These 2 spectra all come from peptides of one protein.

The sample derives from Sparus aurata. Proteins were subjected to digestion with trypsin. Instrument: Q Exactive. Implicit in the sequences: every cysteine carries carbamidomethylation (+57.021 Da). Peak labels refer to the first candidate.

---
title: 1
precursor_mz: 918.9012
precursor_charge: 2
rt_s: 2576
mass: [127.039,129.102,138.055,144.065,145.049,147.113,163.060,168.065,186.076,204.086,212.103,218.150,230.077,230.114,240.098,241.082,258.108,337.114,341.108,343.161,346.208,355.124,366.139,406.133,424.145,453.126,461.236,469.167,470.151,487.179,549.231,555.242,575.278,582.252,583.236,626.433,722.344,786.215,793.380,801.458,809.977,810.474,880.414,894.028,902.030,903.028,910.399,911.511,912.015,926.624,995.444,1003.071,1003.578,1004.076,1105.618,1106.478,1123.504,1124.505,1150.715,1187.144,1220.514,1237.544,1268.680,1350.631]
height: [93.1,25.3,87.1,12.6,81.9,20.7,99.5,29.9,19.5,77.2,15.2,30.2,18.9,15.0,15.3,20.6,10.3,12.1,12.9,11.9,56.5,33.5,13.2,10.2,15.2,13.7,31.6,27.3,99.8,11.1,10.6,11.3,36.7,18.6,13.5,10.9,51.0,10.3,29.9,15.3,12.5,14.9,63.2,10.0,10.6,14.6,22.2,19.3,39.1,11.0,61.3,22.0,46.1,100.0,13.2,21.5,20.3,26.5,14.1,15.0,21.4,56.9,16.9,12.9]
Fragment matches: y1-H2O+ at 129.102; y1+ at 147.113; y2+ at 218.150; int(ND) at 230.077; a2+ at 230.114; b2-H2O+ at 240.098; b2-NH3+ at 241.082; b2+ at 258.108; int(NDL) at 343.161; y4+ at 346.208; b3-NH3+ at 355.124; y5+ at 461.236; b4-H2O+ at 469.167; b4-NH3+ at 470.151; b4+ at 487.179; y6+ at 575.278; b5-H2O+ at 582.252; b5-NH3+ at 583.236; y7+ at 722.344; y8+ at 793.380; y9+ at 880.414; y10+ at 995.444; y11-NH3+ at 1106.478; y11+ at 1123.504; y11+ isotope at 1124.505; y12-NH3+ at 1220.514; y12+ at 1237.544; y13+ at 1350.631
Suggested sequence: QENDLNQDSAFNDGAAK [99%]

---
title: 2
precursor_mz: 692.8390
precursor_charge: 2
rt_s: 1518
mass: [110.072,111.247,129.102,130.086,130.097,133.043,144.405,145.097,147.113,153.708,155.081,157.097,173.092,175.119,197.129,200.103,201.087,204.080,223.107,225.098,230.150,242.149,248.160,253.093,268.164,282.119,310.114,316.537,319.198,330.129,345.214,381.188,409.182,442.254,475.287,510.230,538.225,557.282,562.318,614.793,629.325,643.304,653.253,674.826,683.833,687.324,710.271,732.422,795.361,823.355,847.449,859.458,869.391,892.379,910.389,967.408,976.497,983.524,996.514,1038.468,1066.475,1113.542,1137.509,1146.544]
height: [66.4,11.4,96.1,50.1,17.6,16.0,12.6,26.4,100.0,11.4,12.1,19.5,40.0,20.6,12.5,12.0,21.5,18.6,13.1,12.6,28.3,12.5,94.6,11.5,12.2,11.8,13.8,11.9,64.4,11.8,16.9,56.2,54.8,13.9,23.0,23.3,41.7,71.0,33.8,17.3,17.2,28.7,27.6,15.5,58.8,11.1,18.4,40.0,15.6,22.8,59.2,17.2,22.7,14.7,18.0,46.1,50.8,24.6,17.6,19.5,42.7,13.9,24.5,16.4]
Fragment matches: immonium H at 110.072; a2+ at 129.102; y1-NH3+ at 130.086; int(AT-CO) at 145.097; y1+ at 147.113; int(AT-H2O) at 155.081; b2+ at 157.097; int(AT) at 173.092; int(DH-CO) at 225.098; y2-H2O+ at 230.150; y2+ at 248.160; int(DH) at 253.093; int(GDH) at 310.114; y3+ at 319.198; a4+ at 381.188; b4+ at 409.182; y5+ at 475.287; a5+ at 510.230; b5+ at 538.225; y11++ at 557.282; y6+ at 562.318; y12++ at 614.793; y13++ at 643.304; b6+ at 653.253; precursor-H2O++ at 683.833; b7+ at 710.271; y8+ at 732.422; a8+ at 795.361; b8+ at 823.355; y9+ at 847.449; b9-H2O+ at 892.379; b9+ at 910.389; b10+ at 967.408; y10+ at 976.497; b11+ at 1066.475; y11+ at 1113.542; b12+ at 1137.509
Suggested sequence: VGDHEDGLSGVATK [99%]

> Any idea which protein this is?
Starch-binding domain-containing protein 1 (stbd1, A0A671W389).

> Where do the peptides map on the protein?
VGDHEDGLSGVATK (466-479), QENDLNQDSAFNDGAAK (572-588).

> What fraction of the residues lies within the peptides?
The protein has 1215 residues and they cover 31 of them (3%).